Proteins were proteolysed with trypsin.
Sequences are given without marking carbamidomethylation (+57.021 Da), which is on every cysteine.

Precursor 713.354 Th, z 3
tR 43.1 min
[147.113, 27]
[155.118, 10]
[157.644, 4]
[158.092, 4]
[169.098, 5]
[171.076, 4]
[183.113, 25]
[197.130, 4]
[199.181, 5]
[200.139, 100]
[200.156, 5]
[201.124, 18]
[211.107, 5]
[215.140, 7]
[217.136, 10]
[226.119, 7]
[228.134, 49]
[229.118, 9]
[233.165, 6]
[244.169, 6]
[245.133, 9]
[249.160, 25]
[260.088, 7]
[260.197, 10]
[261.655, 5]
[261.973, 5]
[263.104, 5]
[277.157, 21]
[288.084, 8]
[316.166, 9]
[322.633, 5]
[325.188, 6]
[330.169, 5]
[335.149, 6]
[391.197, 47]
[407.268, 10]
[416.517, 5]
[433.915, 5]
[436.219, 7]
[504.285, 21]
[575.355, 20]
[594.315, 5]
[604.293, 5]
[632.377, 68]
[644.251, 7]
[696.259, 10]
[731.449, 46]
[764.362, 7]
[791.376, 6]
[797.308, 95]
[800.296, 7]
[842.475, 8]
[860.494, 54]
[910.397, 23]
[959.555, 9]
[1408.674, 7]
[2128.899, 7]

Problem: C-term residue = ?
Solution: K, lysine.

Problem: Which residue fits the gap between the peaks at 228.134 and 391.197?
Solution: Here the gap is 163.063, a match for tyrosine (Y) with its residue mass of 163.063.

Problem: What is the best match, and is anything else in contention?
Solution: NIYLMEDGDQVEVGPAFIK (99%)

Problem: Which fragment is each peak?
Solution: 200.139 = a2+; 632.377 = y6+; 860.494 = y8+; 228.134 = b2+; 391.197 = b3+; 731.449 = y7+; 147.113 = y1+; 249.160 = IY-CO internal; 504.285 = b4+; 277.157 = IY internal; 575.355 = y5+; 201.124 = VE-CO internal; 217.136 = LM-CO internal; 407.268 = y3+; 260.197 = y2+; 245.133 = LM internal; 229.118 = VE internal; 959.555 = y9+; 316.166 = PAF internal; 842.475 = y8-H2O+; 288.084 = DGD internal; 226.119 = GPA internal; 764.362 = b6+; 325.188 = VGPA internal; 211.107 = b2-NH3+; 169.098 = PA internal

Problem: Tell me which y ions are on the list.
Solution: y1, y2, y3, y5, y6, y7, y8 and y9.

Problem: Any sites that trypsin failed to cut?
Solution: It has none.